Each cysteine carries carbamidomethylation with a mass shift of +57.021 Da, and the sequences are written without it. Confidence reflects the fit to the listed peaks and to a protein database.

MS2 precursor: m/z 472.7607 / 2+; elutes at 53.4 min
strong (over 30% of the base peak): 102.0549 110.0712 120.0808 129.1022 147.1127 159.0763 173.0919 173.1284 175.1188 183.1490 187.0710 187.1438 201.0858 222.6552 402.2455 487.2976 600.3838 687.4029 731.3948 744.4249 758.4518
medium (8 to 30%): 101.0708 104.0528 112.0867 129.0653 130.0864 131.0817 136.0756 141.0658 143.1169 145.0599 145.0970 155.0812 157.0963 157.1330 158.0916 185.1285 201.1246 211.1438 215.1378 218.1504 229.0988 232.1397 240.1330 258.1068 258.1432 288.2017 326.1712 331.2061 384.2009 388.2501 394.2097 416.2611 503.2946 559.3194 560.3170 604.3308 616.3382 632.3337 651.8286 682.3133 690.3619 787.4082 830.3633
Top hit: GEASLAQLR 99%
Modifications: none
Molecular formula: C39H69N13O14
Calculated mass: 943.5087 Da
Error: -2.0 ppm
Intensity explained: 29%
Precursor neutral mass: 943.507 Da
Ions assigned: {"b2": 187.0710, "y1": 175.1188, "y4": 487.2976, "y7": 758.4518, "a2": 159.0763, "y5": 600.3838, "immonium E": 102.0549, "immonium Q": 101.0708, "y3": 416.2611, "b3": 258.1068, "immonium R-NH3": 112.0867, "y1-NH3": 158.0916, "y2": 288.2017}

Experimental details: The sample was digested using trypsin. Instrument: Orbitrap Exploris 480, HCD.